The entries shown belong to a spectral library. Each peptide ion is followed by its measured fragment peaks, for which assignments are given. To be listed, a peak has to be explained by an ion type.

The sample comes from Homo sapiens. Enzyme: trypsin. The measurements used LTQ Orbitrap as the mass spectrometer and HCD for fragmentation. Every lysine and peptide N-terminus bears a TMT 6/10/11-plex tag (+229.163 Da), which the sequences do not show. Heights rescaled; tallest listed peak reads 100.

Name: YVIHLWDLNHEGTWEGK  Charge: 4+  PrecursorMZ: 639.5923
110.071/100% "Imm-H"
136.076/2% "Imm-Y"
159.092/15% "Imm-W"
223.156/3% "int IH-CO"
224.116/1% "int NH-CO"
230.171/15% "intact tag"
249.099/2% "int HE-H2O"
251.151/2% "int IH"
252.110/2% "int NH"
267.109/3% "int HE"
302.114/3% "int WD"
365.192/1% "int LNH"
365.240/2% "a1"
371.727/20% "b4(2+)"
376.276/7% "y1"
381.153/1% "int NHE"
393.234/9% "b1"
415.198/2% "int LWD"
428.269/6% "b5(2+)"
433.298/24% "y2"
464.307/3% "a2"
492.303/24% "b2"
521.308/2% "b6(2+)"
544.330/4% "y3-H2O"
562.341/15% "y3"
577.392/5% "a3"
578.822/16% "b7(2+)"
605.387/43% "b3"
635.366/3% "b8(2+)"
692.387/4% "b9(2+)"
714.454/3% "a4"
742.446/9% "b4"
748.421/8% "y4"
849.469/3% "y5"
855.532/3% "b5"
888.480/2% "y6-H2O"
906.488/8% "y6"
1017.518/1% "y7-H2O"
1035.537/4% "y7"
1156.638/1% "b7"
Confidence: confident

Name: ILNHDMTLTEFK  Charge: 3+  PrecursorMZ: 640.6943
110.071/63% "Imm-H"
120.081/4% "Imm-F"
187.145/3% "int TL-CO"
197.129/2% "int TL-H2O"
203.103/2% "int TE-CO"
215.139/2% "int TL"
219.080/3% "int DM-CO"
230.170/22% "intact tag"
231.098/2% "int TE"
247.075/2% "int DM"
253.093/7% "int HD"
315.260/5% "a1"
343.255/11% "b1"
345.710/9% "b4-NH3(2+)"
354.224/20% "b4(2+)"
367.137/2% "int NHD"
376.276/19% "y1"
402.732/4% "b5-H2O(2+)"
403.224/18% "b5-NH3(2+)"
411.738/100% "b5(2+)"
428.344/1% "a2"
456.339/13% "b2"
468.746/1% "b6-NH3(2+)"
477.258/9% "b6(2+)"
518.776/19% "b7-H2O(2+)"
523.345/24% "y2"
527.782/2% "b7(2+)"
542.387/5% "a3"
570.382/52% "b3"
634.377/3% "y3-H2O"
652.387/14% "y3"
679.443/4% "a4"
707.439/5% "b4"
753.435/24% "y4"
822.468/7% "b5"
866.519/8% "y5"
967.568/5% "y6"
Confidence: confident

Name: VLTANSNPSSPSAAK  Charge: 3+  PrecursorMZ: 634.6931
157.097/32% "int PS-CO"
167.082/38% "int PS-H2O"
184.072/7% "int NS-H2O"
185.092/29% "int PS"
186.087/6% "int AN"
202.082/9% "int NS"
230.170/81% "intact tag"
238.119/8% "int PSA-H2O"
254.114/28% "int PSS-H2O"
256.129/4% "int PSA"
272.124/8% "int PSS"
301.244/17% "a1"
329.239/35% "b1"
351.721/17% "y5(2+)"
376.276/58% "y1"
386.231/4% "y6-H2O(2+)"
442.323/44% "b2"
447.313/62% "y2"
518.350/52% "y3"
525.360/13% "b3-H2O"
543.370/51% "b3"
586.413/6% "a4"
587.370/5% "y4-H2O"
596.398/8% "b4-H2O"
605.383/62% "y4"
614.408/55% "b4"
684.426/5% "y5-H2O"
700.457/8% "a5"
702.435/100% "y5"
728.451/55% "b5"
787.490/10% "a6"
789.468/24% "y6"
797.471/24% "b6-H2O"
815.482/34% "b6"
876.499/10% "y7"
901.528/16% "a7"
911.512/8% "b7-H2O"
912.504/11% "b7-NH3"
929.525/44% "b7"
973.551/9% "y8"
Confidence: confident

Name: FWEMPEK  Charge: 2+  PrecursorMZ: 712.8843
120.081/7% "Imm-F"
159.092/6% "Imm-W"
230.171/100% "intact tag"
349.244/17% "a1"
376.276/29% "y1"
377.239/29% "b1"
505.320/4% "y2"
535.324/6% "a2"
563.319/12% "b2"
602.373/45% "y3"
664.367/11% "a3"
692.362/41% "b3"
733.413/17% "y4"
795.407/5% "a4"
823.403/16% "b4"
844.443/2% "y5-H2O"
862.451/6% "y5"
1048.535/7% "y6"
Confidence: confident